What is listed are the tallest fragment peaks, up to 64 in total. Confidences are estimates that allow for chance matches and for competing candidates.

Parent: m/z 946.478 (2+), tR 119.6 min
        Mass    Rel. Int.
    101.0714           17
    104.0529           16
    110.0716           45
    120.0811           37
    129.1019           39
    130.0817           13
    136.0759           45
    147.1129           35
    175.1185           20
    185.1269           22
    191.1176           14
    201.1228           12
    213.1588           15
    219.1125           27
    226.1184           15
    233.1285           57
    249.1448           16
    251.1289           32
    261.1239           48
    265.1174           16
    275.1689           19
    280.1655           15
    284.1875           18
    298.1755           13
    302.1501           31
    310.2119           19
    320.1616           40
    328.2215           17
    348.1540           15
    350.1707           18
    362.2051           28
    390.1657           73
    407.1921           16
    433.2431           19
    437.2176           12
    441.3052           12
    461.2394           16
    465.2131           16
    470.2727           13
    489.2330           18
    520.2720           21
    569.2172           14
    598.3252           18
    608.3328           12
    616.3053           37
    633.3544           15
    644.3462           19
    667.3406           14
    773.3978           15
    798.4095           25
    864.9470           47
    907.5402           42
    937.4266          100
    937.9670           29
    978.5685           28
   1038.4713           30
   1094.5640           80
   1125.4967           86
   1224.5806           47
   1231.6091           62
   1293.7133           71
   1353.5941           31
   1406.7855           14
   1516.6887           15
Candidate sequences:
1. YPSLSLHGIEGAFSASGAK (confident, 99%)
Modifications: none
Formula: C85H130N22O27
Calculated monoisotopic mass: 1890.9476 Da
Intensity explained: 44%
Cleavages seen: 12 of 18
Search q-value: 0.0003
Stretches of unproven order: S5-L6, G8-A12, G17-A18
Peak labels: y1 147.11, y3 275.17, y4 362.21, y5 433.24, y6 520.27, y7 667.34, y12 1094.56, y13 1231.61, y13++ 616.31, y18++ 864.95, b2 261.12, b3 348.15, b4 461.24, b7 798.41, y1-H2O 129.10, y2-NH3 201.12, a2 233.13, a3 320.16, precursor-NH3++ 937.97, int. PSL-H2O 280.17, int. PSL 298.18, int. HGIE 437.22, H immonium 110.07, F immonium 120.08, Y immonium 136.08

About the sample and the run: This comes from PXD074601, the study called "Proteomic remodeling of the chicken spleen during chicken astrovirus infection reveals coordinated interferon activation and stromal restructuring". Sample: Gallus gallus. Conditions of this sample: strain: specific-pathogen-free White Leghorn; material: spleen; time: 4 days post-infection. Proteolysis: trypsin. Measured on Q Exactive.